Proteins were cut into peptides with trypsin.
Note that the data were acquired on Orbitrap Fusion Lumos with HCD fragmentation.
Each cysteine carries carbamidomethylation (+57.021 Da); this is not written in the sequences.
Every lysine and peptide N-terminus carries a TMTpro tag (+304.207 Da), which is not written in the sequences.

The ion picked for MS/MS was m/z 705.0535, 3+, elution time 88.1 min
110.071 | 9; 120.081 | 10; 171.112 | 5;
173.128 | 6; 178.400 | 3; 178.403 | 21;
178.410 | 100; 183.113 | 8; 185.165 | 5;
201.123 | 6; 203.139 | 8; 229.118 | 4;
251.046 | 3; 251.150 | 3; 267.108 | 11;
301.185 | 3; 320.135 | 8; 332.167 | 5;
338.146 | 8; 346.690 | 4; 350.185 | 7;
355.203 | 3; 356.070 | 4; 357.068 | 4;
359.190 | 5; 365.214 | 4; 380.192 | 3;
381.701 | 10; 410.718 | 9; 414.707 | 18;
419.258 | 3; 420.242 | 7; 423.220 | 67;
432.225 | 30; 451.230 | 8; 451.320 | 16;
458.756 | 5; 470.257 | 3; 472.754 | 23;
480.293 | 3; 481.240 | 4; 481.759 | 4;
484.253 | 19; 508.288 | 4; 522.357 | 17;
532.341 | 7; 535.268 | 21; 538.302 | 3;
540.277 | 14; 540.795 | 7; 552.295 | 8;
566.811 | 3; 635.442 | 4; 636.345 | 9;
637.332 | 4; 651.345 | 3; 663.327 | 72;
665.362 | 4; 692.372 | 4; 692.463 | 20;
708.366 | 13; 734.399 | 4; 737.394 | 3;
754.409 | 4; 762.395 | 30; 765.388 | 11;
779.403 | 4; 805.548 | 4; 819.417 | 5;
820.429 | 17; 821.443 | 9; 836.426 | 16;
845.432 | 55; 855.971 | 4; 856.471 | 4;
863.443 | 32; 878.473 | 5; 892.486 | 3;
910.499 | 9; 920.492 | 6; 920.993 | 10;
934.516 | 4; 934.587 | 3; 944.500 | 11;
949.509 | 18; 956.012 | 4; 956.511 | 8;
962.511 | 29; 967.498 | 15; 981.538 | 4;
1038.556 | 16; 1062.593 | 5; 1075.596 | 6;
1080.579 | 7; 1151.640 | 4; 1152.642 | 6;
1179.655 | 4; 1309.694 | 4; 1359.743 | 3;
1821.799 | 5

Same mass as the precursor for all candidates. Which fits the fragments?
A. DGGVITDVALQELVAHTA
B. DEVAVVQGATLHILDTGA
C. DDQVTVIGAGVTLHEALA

DDQVTVIGAGVTLHEALA, choice C.

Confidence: 99%
Peak annotations:
| m/z | ion |
|---|---|
| 110.071 | immonium H |
| 203.139 | y(2) |
| 320.135 | int(HEA-H2O) |
| 338.146 | int(HEA) |
| 380.192 | int(LHE) |
| 420.242 | b(1) |
| 451.230 | int(LHEA) |
| 481.240 | int(TLHE) |
| 535.268 | b(2) |
| 540.277 | y(5) |
| 663.327 | b(3) |
| 734.399 | a(4) |
| 754.409 | y(7) |
| 762.395 | b(4) |
| 845.432 | b(5)-H2O |
| 855.971 | b(14) 2+ |
| 856.471 | b(14) 2+ isotope |
| 863.443 | b(5) |
| 892.486 | y(9)-H2O |
| 910.499 | y(9) |
| 920.492 | b(15) 2+ |
| 920.993 | b(15) 2+ isotope |
| 934.516 | a(6) |
| 944.500 | b(6)-H2O |
| 956.012 | b(16) 2+ |
| 956.511 | b(16) 2+ isotope |
| 962.511 | b(6) |
| 981.538 | y(10) |
| 1038.556 | y(11) |
| 1075.596 | b(7) |
| 1151.640 | y(12) |
| 1152.642 | y(12) isotope |
| 1359.743 | b(11) |